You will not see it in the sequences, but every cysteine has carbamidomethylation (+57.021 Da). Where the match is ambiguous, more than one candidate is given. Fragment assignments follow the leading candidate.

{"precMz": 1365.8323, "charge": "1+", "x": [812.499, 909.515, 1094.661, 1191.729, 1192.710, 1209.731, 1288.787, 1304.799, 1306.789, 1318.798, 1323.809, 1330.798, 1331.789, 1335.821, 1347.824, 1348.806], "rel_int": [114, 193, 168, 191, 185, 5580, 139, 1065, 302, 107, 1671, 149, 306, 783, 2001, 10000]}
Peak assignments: 812.499 y7, 909.515 y8-17, 1094.661 b10, 1191.729 b11, 1192.710 y11-17, 1209.731 y11, 1347.824 parent-18, 1348.806 parent-17
Candidate sequences:
* RGILNLVQISPR (confidence 0.90)
PTMs: none | Molecular formula: C60H108N20O16 | Calculated mass: 1364.8252 Da | Intensity explained: 80% | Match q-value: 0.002 | Species: Nematostella vectensis | Precursor neutral mass: 1364.825 Da

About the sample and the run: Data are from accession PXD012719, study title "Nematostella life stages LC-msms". This sample is of Nematostella vectensis origin. The proteins underwent trypsin digestion. Instrument used: Q Exactive. Fragment m/z values are singly charged equivalents where a charge could be assigned, and as recorded otherwise.